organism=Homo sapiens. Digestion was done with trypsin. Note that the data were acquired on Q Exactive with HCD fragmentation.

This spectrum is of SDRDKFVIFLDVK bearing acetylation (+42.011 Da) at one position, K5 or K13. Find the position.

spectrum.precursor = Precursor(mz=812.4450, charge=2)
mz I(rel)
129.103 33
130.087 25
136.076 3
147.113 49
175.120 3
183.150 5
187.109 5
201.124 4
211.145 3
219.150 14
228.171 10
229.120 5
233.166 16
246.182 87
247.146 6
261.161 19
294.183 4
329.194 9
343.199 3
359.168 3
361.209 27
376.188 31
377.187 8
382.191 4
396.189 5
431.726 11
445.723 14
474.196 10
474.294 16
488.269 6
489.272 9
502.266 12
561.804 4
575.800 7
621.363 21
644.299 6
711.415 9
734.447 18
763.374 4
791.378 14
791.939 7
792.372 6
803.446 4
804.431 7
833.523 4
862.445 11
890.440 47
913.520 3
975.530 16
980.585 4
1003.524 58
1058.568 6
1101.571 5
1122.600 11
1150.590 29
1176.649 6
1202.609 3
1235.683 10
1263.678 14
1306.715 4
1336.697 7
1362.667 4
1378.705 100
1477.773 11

K5 accounts for y2 at 246.182, b8 at 1003.524 and b11 at 1378.705, which K13 cannot do. Site = K5; peptide = SDRDK(ac)FVIFLDVK.

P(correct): 90%
Fragment annotation: [(147.113, "y1 +K"), (246.182, "y2 +V"), (361.209, "y3 +D"), (474.294, "y4 +L"), (621.363, "y5 +F"), (734.447, "y6 +I"), (833.523, "y7 +V"), (980.585, "y8 +F"), (711.415, "y11^2 +RDK(ac)"), (359.168, "b3 +SDR"), (474.196, "b4 +D"), (644.299, "b5 +K(ac)"), (791.378, "b6 +F"), (396.189, "b6^2"), (890.440, "b7 +V"), (445.723, "b7^2"), (1003.524, "b8 +I"), (502.266, "b8^2"), (1150.590, "b9 +F"), (575.800, "b9^2"), (1263.678, "b10 +L"), (1378.705, "b11 +D"), (1477.773, "b12 +V"), (129.103, "y1-18"), (130.087, "y1-17"), (228.171, "y2-18"), (343.199, "y3-18"), (763.374, "a6"), (862.445, "a7"), (975.530, "a8"), (1122.600, "a9"), (1235.683, "a10"), (803.446, "precursor-18^2"), (201.124, "int LD-28"), (219.150, "int FV-28"), (229.120, "int LD"), (233.166, "int IF-28"), (247.146, "int FV"), (261.161, "int IF"), (376.188, "int FLD"), (489.272, "int IFLD")]